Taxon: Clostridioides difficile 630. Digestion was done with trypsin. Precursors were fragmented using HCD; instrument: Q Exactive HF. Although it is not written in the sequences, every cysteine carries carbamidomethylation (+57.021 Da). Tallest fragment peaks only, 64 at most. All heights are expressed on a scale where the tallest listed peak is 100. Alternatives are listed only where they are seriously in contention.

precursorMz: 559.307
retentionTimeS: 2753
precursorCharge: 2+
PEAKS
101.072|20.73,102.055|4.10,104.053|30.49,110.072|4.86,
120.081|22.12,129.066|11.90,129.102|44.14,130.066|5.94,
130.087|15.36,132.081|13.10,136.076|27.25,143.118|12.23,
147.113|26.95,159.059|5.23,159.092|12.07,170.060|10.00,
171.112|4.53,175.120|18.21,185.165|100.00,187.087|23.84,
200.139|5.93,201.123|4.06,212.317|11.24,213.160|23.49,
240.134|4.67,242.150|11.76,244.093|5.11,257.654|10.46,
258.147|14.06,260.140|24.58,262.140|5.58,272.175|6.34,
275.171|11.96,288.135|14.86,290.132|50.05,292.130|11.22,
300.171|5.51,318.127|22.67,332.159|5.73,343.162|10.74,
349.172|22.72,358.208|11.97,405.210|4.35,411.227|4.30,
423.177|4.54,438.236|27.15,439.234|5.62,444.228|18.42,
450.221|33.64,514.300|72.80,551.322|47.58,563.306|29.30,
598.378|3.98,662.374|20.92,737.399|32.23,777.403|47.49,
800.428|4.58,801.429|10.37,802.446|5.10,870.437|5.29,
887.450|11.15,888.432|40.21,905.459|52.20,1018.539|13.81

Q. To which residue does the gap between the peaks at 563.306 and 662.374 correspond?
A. Gap: 99.068 | Match: valine (V) | Residue mass: 99.068

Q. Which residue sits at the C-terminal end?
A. Lysine (K)

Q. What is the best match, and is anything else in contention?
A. VLQDVLTSDK [99%]

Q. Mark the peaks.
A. 101.072: imm Q | 129.102: y1-H2O | 130.087: y1-NH3 | 147.113: y1 | 185.165: a2 | 213.160: b2 | 242.150: int. LQ | 244.093: int. QD | 262.140: y2 | 343.162: int. QDV | 349.172: y3 | 438.236: b4-H2O | 444.228: y8-H2O^2 | 450.221: y4 | 563.306: y5 | 662.374: y6 | 777.403: y7 | 887.450: y8-H2O | 888.432: y8-NH3 | 905.459: y8 | 1018.539: y9

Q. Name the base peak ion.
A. It is a2 at m/z 185.165: the first 2 residues (VL), charge 1+, minus CO.

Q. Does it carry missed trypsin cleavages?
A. None present.

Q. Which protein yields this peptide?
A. Lipoprotein (CD630_16530, Q186K7), residues 239 to 248.

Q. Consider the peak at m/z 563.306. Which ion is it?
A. m/z 563.306 is due to y5, that is, the last 5 residues (LTSDK), charge 1+.